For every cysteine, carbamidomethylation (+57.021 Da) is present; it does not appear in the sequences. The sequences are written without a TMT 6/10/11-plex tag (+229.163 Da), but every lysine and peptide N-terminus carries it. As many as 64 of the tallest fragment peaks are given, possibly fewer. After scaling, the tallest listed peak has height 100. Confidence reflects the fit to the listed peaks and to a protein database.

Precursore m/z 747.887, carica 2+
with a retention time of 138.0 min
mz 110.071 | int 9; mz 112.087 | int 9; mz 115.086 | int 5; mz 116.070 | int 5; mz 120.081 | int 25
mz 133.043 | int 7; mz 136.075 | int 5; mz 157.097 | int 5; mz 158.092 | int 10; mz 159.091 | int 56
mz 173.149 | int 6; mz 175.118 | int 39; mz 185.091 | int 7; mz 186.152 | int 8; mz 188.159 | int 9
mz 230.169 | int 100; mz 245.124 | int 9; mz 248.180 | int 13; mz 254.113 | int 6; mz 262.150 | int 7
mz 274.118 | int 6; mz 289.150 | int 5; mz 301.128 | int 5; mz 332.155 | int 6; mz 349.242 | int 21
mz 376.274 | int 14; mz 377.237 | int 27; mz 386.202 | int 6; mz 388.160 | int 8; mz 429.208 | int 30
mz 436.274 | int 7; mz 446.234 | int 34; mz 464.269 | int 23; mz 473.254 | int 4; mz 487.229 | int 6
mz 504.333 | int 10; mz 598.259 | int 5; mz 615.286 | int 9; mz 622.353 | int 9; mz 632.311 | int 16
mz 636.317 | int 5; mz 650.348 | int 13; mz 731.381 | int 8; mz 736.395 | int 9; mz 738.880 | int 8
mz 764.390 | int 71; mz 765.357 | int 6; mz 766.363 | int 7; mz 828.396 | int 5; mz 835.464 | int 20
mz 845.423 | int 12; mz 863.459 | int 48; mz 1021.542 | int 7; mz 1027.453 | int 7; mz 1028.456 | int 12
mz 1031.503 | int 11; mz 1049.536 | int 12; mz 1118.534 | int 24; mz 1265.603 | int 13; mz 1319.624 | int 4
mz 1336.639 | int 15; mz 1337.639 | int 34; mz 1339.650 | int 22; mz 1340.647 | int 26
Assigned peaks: 175.118 (y1), 262.150 (y2), 446.234 (y4), 632.311 (y5), 731.381 (y6), 845.423 (y7), 1031.503 (y8), 1118.534 (y9), 377.237 (b1), 464.269 (b2), 650.348 (b3), 764.390 (b4), 863.459 (b5), 1049.536 (b6), 158.092 (y1-NH3), 245.124 (y2-NH3), 332.155 (y3-NH3), 429.208 (y4-NH3), 615.286 (y5-NH3), 828.396 (y7-NH3), 349.242 (a1), 436.274 (a2), 622.353 (a3), 736.395 (a4), 835.464 (a5), 1021.542 (a6), 738.880 (precursor-H2O++), 157.097 (internal-PS-CO), 185.091 (internal-PS), 274.118 (internal-SW), 301.128 (internal-WN), 388.160 (internal-SWN), 487.229 (internal-SWNV), 112.087 (R-NH3 immonium), 120.081 (F immonium), 159.091 (W immonium), 230.169 (intact tag)
Assignment: FSWNVWPSSR, 0.99
Mods: only the fixed ones; Formula: C68[13C]4H100N17[15N]O17; Monoisotopic mass: 1493.7618 Da; Intensity explained: 73%; Neutral mass: 1493.759 Da; Order not shown by the fragments: P7-S8
Apparently also in the isolation window: DAGYEFDICFTSVQK (3+), giving 376.274 (y1), 473.254 (b3), 504.333 (y2), 636.317 (b4), 765.357 (b5), 1027.453 (b7)

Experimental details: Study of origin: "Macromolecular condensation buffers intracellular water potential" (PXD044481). The biological source of the sample is Mus musculus. Proteins were cut into peptides with trypsin. Fragmentation was carried out by HCD, with Q Exactive as the instrument.